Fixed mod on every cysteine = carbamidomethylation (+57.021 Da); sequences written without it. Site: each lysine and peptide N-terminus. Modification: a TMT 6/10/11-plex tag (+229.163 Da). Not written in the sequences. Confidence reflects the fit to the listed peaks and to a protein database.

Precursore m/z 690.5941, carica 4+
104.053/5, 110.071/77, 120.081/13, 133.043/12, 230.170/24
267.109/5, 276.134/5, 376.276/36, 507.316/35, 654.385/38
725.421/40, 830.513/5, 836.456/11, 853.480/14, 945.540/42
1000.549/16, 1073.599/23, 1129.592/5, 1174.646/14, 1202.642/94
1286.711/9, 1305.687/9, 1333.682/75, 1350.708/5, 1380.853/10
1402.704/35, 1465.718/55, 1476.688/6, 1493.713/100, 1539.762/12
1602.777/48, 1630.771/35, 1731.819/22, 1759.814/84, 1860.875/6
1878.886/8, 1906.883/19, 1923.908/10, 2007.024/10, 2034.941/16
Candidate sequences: {"KNEDQEMCHEFQAFMK": "confident"}
Calculated monoisotopic mass: 2758.3486 Da | Bonds covered: 13 of 15 | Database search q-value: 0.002 | Protein match: Serine protease inhibitor Kazal-type 5 (SPINK5, Q9NQ38)
Labelled peaks:
104.053/5 <M immonium>, 110.071/77 <H immonium>, 120.081/13 <F immonium>, 133.043/12 <C(cam) immonium>, 230.170/24 <intact tag>
267.109/5 <HE internal>, 276.134/5 <FQ internal>, 376.276/36 <y1>, 507.316/35 <y2>, 654.385/38 <y3>
725.421/40 <y4>, 830.513/5 <b3>, 836.456/11 <y5-NH3>, 853.480/14 <y5>, 945.540/42 <b4>
1000.549/16 <y6>, 1073.599/23 <b5>, 1129.592/5 <y7>, 1174.646/14 <a6>, 1202.642/94 <b6>
1286.711/9 <none>, 1305.687/9 <a7>, 1333.682/75 <b7>, 1350.708/5 <none>, 1380.853/10 <none>
1402.704/35 <none>, 1465.718/55 <a8>, 1476.688/6 <b8-NH3>, 1493.713/100 <b8>, 1539.762/12 <none>
1602.777/48 <a9>, 1630.771/35 <b9>, 1731.819/22 <a10>, 1759.814/84 <b10>, 1860.875/6 <none>
1878.886/8 <a11>, 1906.883/19 <b11>, 1923.908/10 <none>, 2007.024/10 <none>, 2034.941/16 <b12>

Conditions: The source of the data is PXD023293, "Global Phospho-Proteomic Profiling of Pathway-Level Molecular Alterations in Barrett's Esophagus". This one is from Homo sapiens. Experimental condition: material: esophageal biopsy; multiplexed: Barrett's esophagus, paired adjacent normal and non-Barrett's control biopsies. Proteins were subjected to digestion with trypsin. Acquired on Q Exactive HF-X. These are deconvoluted peaks, so an ion of higher charge, the precursor included, can appear at its 1+ m/z.